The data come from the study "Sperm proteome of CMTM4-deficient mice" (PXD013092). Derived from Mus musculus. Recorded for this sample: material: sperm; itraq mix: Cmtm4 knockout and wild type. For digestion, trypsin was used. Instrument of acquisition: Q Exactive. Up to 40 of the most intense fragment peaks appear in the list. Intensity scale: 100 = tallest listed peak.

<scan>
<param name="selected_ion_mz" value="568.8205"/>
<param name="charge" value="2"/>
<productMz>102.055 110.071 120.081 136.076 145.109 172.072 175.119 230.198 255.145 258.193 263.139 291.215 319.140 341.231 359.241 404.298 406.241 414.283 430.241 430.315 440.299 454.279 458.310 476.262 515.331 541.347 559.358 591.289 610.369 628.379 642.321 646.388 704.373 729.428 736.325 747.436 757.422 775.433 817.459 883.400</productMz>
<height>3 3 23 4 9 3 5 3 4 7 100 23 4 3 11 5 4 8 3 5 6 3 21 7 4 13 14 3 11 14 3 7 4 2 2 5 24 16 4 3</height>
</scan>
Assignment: [+144.1021]-ITVTSEVPF
Confidence: 99%
Matched intensity: 72%
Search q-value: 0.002
Species: Mus musculus
Measured neutral mass: 1135.626 Da
Peptide ends: one end was not made by the enzyme
Residues the ladder does not order: P8-F9
Fragment assignments: 102.055: imm. E | 120.081: imm. F | 145.109: cleaved tag | 230.198: a1+ | 258.193: b1+ | 263.139: y2+ | 341.231: b2-H2O+ | 359.241: b2+ | 430.315: a3+ | 440.299: b3-H2O+ | 458.310: b3+ | 541.347: b4-H2O+ | 559.358: b4+ | 628.379: b5-H2O+ | 646.388: b5+ | 747.436: a6+ | 757.422: b6-H2O+ | 775.433: b6+